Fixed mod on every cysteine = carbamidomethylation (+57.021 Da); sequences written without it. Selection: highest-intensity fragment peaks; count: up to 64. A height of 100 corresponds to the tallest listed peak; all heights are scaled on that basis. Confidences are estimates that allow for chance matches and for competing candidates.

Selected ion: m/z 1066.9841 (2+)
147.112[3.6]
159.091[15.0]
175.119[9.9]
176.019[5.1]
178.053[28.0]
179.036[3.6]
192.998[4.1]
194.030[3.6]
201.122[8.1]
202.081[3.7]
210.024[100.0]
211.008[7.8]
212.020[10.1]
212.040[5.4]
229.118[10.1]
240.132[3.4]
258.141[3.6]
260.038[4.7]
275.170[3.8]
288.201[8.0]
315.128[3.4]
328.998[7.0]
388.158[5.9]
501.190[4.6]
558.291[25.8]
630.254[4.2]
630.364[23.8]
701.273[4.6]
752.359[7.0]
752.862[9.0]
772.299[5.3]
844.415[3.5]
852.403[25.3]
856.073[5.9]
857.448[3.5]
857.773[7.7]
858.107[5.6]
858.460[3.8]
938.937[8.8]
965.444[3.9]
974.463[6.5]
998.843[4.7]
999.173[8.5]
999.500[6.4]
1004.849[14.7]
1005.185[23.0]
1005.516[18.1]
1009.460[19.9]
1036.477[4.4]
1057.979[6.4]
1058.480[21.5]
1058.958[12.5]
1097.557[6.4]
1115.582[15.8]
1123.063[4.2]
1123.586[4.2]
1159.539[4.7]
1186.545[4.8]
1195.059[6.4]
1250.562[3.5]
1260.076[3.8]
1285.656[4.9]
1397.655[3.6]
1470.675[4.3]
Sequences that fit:
#1 DAQDAEAAMDGAELDGRELR - 99%
Modifications: none
Molecular formula: C84H137N27O36S
Theoretical neutral mass: 2131.9440 Da
Intensity explained: 28%
Backbone bonds with an ion: 11 of 19
Protein: Serine/arginine-rich splicing factor 8 (SRSF8, Q9BRL6)
Observed mass: 2131.954 Da
Order not shown by the fragments: A2-Q3, M9-D10, G11-D15, G16-E18
Fragment ions: 175.119: y1, 288.201: y2, 630.364: y5, 1115.582: y10, 558.291: y10 2+, 752.359: y14 2+, 852.403: y16 2+, 1009.460: y19 2+, 315.128: b3, 501.190: b5, 701.273: b7, 772.299: b8, 1097.557: y10-H2O, 1057.979: precursor-H2O 2+, 752.862: y14 2+ isotope

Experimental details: The study's record names Homo sapiens and Mus musculus. Protease used: trypsin. Spectrometer: Q Exactive.